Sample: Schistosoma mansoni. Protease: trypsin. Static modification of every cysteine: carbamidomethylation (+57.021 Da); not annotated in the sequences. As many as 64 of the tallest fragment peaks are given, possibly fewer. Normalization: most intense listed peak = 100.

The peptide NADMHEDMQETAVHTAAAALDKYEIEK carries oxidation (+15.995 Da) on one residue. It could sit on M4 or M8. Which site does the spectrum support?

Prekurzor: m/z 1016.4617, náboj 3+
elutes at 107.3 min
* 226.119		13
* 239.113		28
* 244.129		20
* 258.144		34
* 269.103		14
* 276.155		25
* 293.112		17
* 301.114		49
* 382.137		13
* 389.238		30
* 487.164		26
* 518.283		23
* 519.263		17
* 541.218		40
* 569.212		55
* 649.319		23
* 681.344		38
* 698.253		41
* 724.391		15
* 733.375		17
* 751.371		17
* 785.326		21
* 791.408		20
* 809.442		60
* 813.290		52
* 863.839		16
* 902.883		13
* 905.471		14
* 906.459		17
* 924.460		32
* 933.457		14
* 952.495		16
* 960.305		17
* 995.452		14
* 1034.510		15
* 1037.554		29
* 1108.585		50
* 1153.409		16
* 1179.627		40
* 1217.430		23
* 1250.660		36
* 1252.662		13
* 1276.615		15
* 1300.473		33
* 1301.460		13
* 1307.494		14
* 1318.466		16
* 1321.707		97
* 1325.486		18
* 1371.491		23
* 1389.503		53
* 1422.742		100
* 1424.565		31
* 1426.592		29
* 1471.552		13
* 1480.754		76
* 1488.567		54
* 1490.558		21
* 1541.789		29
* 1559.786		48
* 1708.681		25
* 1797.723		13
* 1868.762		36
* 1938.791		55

The modification is assigned to M8: NADMHEDM[Oxidation]QETAVHTAAAALDKYEIEK. The observation of b5+ at 569.212, b6+ at 698.253 and b7+ at 813.290 is consistent with M8 and inconsistent with M4.

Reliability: 0.99
Peak annotations: 276.155 -> y2+ +EK; 389.238 -> y3+ +I; 518.283 -> y4+ +E; 681.344 -> y5+ +Y; 809.442 -> y6+ +K; 924.460 -> y7+ +D; 1037.554 -> y8+ +L; 1108.585 -> y9+ +A; 1179.627 -> y10+ +A; 1250.660 -> y11+ +A; 1321.707 -> y12+ +A; 1422.742 -> y13+ +T; 1559.786 -> y14+ +H; 301.114 -> b3+ +NAD; 569.212 -> b5+ +MH; 698.253 -> b6+ +E; 813.290 -> b7+ +D; 960.305 -> b8+ +M[Oxidation]; 1217.430 -> b10+ +QE; 1318.466 -> b11+ +T; 1389.503 -> b12+ +A; 1488.567 -> b13+ +V; 863.839 -> b15++ +HT; 1797.723 -> b16+ +A; 1868.762 -> b17+ +A; 258.144 -> y2-H2O+; 906.459 -> y7-H2O+; 1541.789 -> y14-H2O+; 1300.473 -> b11-H2O+; 1301.460 -> b11-NH3+; 1371.491 -> b12-H2O+; 1424.565 -> b13-CH4SO+; 1471.552 -> b13-NH3+; 1708.681 -> b15-H2O+; 541.218 -> a5+; 239.113 -> int HT; 244.129 -> int DK; 293.112 -> int YE; 382.137 -> int HED